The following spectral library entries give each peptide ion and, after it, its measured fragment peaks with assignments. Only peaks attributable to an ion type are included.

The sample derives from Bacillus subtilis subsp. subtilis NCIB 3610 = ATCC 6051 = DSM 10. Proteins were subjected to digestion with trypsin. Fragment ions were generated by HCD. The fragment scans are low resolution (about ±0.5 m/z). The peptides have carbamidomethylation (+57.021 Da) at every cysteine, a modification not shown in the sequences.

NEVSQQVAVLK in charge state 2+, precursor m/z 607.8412
216.10 / 59 [a2]
226.14 / 28 [b2-H2O]
242.17 / 4 [y2-H2O]
244.14 / 100 [b2]
260.11 / 26 [y2]
325.16 / 6 [b3-H2O]
326.12 / 13 [b3-NH3]
343.17 / 40 [b3]
359.17 / 14 [y3]
412.13 / 5 [b4-H2O]
430.24 / 32 [y4]
431.20 / 6 [y4 13C]
640.28 / 6 [y6-NH3]
657.34 / 19 [y6]
768.25 / 8 [b7-NH3]
785.32 / 12 [b7 or y7]
872.44 / 75 [y8]
873.47 / 26 [y8 13C]
971.50 / 45 [y9]
972.59 / 16 [y9 13C]
Probability correct: 99%

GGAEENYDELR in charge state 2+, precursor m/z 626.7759
287.09 / 11 [a4]
288.19 / 59 [y2]
297.09 / 13 [b4-H2O]
315.07 / 19 [b4]
399.19 / 16 [y3-H2O]
417.19 / 53 [y3]
418.34 / 11 [y3 13C]
444.18 / 27 [b5]
532.16 / 76 [y4]
533.17 / 11 [y4 13C]
695.24 / 74 [y5]
696.27 / 11 [y5 13C]
809.23 / 100 [y6]
810.41 / 27 [y6 13C]
938.32 / 87 [y7]
939.33 / 33 [y7 13C]
1049.40 / 14 [y8-H2O]
1067.38 / 25 [y8]
1068.42 / 14 [y8 13C]
Probability correct: 99%

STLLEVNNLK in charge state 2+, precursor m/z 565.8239
274.04 / 31 [a3]
302.18 / 16 [b3]
374.25 / 10 [y3]
470.11 / 51 [y4-H2O]
488.21 / 20 [y4]
544.17 / 100 [b5]
545.25 / 33 [b5 13C]
570.20 / 22 [y5-NH3]
587.24 / 28 [y5]
643.36 / 72 [b6]
698.35 / 9 [y6-H2O]
716.31 / 77 [y6]
717.38 / 16 [y6 13C]
757.31 / 80 [b7]
829.32 / 45 [y7]
830.33 / 18 [y7 13C]
942.48 / 19 [y8]
943.45 / 9 [y8 13C]
Probability correct: 99%

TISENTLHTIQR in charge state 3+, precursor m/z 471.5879
215.18 / 12 [b2]
303.19 / 9 [y2]
327.87 / 14 [y5²⁺]
416.31 / 11 [y3]
434.85 / 7 [y7²⁺]
483.06 / 14 [y8-H2O²⁺ or y8-NH3²⁺]
491.92 / 21 [y8²⁺]
517.20 / 35 [y4]
518.17 / 8 [y4 13C]
527.17 / 5 [b5-H2O]
545.18 / 2 [b5]
556.53 / 9 [y9²⁺]
591.21 / 29 [y10-NH3²⁺ or y10-H2O²⁺]
600.02 / 100 [y10²⁺]
636.25 / 6 [y5-H2O]
654.17 / 58 [y5]
655.21 / 17 [y5 13C]
767.38 / 19 [y6]
768.50 / 7 [y6 13C]
868.37 / 10 [y7]
869.42 / 5 [y7 13C]
982.48 / 10 [y8]
983.49 / 6 [y8 13C]
Probability correct: 99%